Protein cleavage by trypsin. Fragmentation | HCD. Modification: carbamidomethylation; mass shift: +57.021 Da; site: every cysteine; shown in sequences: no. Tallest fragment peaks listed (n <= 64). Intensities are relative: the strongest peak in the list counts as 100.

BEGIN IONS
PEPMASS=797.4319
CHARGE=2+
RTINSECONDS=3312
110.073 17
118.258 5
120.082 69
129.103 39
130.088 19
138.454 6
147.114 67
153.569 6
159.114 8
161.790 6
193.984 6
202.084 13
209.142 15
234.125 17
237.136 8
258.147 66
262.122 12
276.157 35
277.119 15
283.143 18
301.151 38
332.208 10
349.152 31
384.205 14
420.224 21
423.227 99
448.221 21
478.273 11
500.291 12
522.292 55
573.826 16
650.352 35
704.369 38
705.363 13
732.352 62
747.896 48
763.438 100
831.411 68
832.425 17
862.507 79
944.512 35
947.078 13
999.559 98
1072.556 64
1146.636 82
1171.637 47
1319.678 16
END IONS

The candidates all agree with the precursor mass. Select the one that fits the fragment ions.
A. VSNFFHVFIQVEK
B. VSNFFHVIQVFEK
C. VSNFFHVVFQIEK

VSNFFHVIQVFEK, option B. Matches (b and y ions) = 14 for A, 20 for B and 14 for C.

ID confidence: 99%
Annotated peaks:
| m/z | ion |
|---|---|
| 147.11 | y1 |
| 276.16 | y2 |
| 423.23 | y3 |
| 522.29 | y4 |
| 650.35 | y5 |
| 763.44 | y6 |
| 862.51 | y7 |
| 999.56 | y8 |
| 500.29 | y8^2 |
| 1146.64 | y9 |
| 573.83 | y9^2 |
| 704.37 | y11^2 |
| 747.90 | y12^2 |
| 301.15 | b3 |
| 448.22 | b4 |
| 732.35 | b6 |
| 831.41 | b7 |
| 944.51 | b8 |
| 1072.56 | b9 |
| 1171.64 | b10 |
| 129.10 | y1-18 |
| 130.09 | y1-17 |
| 258.15 | y2-18 |
| 283.14 | b3-18 |
| 159.11 | a2 |
| 420.22 | a4 |
| 202.08 | int. SN |
| 209.14 | int. HV-28 |
| 234.13 | int. NF-28 |
| 237.14 | int. HV |
| 262.12 | int. NF |
| 277.12 | int. FE |
| 349.15 | int. SNF |
| 384.21 | int. FHV |
| 110.07 | H immonium |
| 120.08 | F immonium |